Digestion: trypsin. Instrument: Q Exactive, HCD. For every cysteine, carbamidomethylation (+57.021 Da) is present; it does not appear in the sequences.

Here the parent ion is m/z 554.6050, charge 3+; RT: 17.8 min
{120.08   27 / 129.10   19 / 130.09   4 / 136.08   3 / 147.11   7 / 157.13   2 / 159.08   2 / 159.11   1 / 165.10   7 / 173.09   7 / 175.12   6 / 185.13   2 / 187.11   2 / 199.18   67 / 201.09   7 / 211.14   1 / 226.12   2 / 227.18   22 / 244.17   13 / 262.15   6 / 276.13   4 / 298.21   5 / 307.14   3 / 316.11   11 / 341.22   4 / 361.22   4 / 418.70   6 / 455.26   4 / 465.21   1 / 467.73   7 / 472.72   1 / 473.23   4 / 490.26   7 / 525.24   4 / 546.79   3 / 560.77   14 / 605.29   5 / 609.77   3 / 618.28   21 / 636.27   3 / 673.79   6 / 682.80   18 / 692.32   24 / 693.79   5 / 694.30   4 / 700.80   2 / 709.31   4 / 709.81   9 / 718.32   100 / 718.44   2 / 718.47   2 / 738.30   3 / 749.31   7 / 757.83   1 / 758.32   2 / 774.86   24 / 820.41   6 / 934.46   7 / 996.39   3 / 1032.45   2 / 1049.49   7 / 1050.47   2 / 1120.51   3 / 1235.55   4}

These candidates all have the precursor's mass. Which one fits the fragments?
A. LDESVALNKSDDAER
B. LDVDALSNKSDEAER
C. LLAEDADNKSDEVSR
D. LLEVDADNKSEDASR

Answer: C (LLAEDADNKSDEVSR). b and y ions matched to peaks: 2 for A, 2 for B, 20 for C and 5 for D.

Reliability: near certain, 99%
Peak identities: 157.13 -> internal-LA-CO, 159.11 -> internal-VS-CO, 173.09 -> internal-AE-CO, 175.12 -> y1, 185.13 -> internal-LA, 187.11 -> internal-VS, 199.18 -> a2, 201.09 -> internal-AE, 227.18 -> b2, 262.15 -> y2, 298.21 -> b3, 316.11 -> internal-AED, 361.22 -> y3, 467.73 -> y8++, 473.23 -> y4-NH3, 490.26 -> y4, 525.24 -> y9++, 560.77 -> y10++, 605.29 -> y5, 609.77 -> y11-NH3++, 618.28 -> y11++, 673.79 -> y12-H2O++, 682.80 -> y12++, 692.32 -> y6, 709.31 -> y13-H2O++, 709.81 -> y13-NH3++, 718.32 -> y13++, 774.86 -> y14++, 820.41 -> y7, 934.46 -> y8, 1032.45 -> y9-NH3, 1049.49 -> y9, 1120.51 -> y10, 1235.55 -> y11